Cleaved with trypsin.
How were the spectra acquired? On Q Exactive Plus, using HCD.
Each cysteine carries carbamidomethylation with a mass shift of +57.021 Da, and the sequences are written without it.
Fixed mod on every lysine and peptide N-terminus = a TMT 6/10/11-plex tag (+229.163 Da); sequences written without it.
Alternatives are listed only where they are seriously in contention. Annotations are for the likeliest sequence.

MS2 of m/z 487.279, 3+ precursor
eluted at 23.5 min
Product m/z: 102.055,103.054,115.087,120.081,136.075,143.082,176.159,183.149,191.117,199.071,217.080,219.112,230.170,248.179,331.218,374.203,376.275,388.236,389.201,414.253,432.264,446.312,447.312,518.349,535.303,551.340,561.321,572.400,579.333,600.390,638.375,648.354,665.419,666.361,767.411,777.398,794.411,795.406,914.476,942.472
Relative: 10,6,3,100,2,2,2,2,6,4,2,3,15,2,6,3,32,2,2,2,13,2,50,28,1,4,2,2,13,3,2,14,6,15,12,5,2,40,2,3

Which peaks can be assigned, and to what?
m/z 120.081: immonium F
m/z 447.312: y2
m/z 795.406: b5
m/z 376.275: y1
m/z 518.349: y3
m/z 666.361: b4
m/z 230.170: intact tag
m/z 648.354: b4-H2O
m/z 579.333: b3
m/z 432.264: b2
m/z 767.411: a5
m/z 102.055: immonium E
m/z 665.419: y4
m/z 331.218: b1
m/z 191.117: int(FA-CO)
m/z 777.398: b5-H2O
m/z 199.071: int(SE-H2O)
m/z 551.340: a3
m/z 942.472: b6
m/z 115.087: int(AA-CO)
m/z 219.112: int(FA)
m/z 217.080: int(SE)
m/z 414.253: b2-H2O
m/z 143.082: int(AA)
m/z 561.321: b3-H2O
m/z 914.476: a6

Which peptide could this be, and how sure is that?
TTFSEFAAK (99%)